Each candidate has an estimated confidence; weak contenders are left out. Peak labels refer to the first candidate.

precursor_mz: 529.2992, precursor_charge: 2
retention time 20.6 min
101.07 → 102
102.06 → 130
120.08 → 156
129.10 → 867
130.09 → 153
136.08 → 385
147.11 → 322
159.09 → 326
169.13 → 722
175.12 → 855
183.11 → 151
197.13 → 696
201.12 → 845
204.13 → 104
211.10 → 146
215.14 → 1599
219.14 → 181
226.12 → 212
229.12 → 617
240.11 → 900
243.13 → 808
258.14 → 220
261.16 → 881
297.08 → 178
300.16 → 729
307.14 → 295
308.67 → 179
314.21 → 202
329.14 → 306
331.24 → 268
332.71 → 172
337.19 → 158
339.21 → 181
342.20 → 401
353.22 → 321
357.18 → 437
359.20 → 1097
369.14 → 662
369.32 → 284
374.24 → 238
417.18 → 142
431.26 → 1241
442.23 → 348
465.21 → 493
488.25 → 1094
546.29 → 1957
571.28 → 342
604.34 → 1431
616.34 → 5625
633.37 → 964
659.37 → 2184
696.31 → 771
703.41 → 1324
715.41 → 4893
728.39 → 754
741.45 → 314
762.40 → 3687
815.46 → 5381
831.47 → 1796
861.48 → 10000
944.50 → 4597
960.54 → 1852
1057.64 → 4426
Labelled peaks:
102.06  immonium E
129.10  y_1-H2O
130.09  y_1-NH3
147.11  y_1
215.14  a_2
243.13  b_2
261.16  y_2
300.16  b_3
374.24  y_3
431.26  y_4
546.29  y_5
659.37  y_6
815.46  y_8
944.50  y_9
Candidate sequences:
- IEGVIDGINK - almost certain, 99%
Mods: none | Calculated monoisotopic mass: 1056.5815 Da | Mass error: +2.2 ppm | Protein's organism: Chlamydomonas reinhardtii | Residues the ladder does not order: none

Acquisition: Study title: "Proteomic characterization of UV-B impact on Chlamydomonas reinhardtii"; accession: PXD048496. Species sampled: Chlamydomonas reinhardtii. Proteolysis was carried out with trypsin. MS/MS acquired on Q Exactive HF.